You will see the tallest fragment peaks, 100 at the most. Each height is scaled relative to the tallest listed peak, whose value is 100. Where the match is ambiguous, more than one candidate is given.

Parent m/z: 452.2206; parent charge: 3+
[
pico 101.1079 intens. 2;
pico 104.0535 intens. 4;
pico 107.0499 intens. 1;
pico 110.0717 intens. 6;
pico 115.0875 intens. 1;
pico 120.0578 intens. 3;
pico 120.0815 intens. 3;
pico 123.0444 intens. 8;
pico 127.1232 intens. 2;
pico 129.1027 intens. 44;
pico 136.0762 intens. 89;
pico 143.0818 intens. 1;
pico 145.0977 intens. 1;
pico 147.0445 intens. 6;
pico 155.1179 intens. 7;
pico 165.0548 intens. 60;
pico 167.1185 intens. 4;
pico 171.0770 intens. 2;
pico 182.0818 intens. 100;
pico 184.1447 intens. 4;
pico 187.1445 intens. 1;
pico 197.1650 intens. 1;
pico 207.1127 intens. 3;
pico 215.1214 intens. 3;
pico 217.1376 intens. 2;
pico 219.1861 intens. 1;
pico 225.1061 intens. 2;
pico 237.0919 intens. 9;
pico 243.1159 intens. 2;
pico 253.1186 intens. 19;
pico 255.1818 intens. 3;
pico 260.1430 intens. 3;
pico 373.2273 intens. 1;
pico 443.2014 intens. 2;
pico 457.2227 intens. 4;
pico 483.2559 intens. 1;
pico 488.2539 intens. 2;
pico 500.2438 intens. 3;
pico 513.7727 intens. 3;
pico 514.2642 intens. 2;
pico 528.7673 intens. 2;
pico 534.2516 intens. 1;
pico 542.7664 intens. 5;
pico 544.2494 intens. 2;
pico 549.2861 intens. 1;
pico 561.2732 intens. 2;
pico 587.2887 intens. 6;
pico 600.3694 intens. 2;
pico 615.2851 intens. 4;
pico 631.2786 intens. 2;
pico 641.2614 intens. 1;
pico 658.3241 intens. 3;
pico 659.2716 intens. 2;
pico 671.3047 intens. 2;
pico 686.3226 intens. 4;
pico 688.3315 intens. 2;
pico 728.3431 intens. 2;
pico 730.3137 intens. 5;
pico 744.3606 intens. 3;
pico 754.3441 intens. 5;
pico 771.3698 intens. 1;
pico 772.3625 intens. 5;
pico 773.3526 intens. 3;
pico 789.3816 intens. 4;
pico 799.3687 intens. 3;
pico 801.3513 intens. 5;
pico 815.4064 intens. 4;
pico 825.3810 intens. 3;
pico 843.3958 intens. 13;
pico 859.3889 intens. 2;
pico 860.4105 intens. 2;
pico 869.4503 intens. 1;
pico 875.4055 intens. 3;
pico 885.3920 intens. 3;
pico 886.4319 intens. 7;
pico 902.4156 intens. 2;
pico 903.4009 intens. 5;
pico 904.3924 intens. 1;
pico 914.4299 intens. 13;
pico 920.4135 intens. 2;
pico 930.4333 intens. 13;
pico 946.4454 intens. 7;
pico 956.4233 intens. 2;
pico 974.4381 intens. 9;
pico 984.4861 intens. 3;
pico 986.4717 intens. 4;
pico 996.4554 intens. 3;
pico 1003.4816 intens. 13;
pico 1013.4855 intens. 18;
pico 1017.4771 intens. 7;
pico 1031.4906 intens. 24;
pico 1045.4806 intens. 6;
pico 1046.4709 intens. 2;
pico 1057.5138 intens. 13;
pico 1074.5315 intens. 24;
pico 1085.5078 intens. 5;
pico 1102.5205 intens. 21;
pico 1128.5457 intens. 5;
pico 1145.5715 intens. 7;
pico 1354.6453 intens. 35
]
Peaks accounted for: 182.08 (y(1)), 253.12 (y(2)), 260.14 (b(2)), 373.23 (b(3)), 488.25 (b(4)), 1031.49 (b(9)), 587.29 (b(11)^2+), 243.12 (b(2)-17), 1013.49 (b(9)-18), 1085.51 (b(10)-17), 542.77 (b(10)-18^2+), 101.11 (a(1)), 1354.65 (prec), 115.09 (internal AA-28), 143.08 (internal AA), 443.20 (internal DRGN), 500.24 (internal LDDR), 104.05 (imm(M)), 136.08 (imm(Y))
Best candidate: KMLDDRGNTAAY
Assignment confidence: firm
Modifications: none
Monoisotopic mass: 1353.6347 Da
Explained intensity: 41%
Cleavages seen: 6 of 11
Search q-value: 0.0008
From protein: Arginine--tRNA ligase, cytoplasmic (RARS1, P54136)
Taxon: Homo sapiens
Observed mass: 1353.640 Da

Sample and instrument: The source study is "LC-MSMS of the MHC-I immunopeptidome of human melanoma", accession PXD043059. The sample is from Homo sapiens. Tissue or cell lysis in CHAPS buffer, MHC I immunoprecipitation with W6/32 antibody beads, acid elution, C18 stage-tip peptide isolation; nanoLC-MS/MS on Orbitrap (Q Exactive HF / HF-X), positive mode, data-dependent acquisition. The sample: extract: MHC class I immunoprecipitated peptides. Proteolytic digestion was not part of the sample preparation.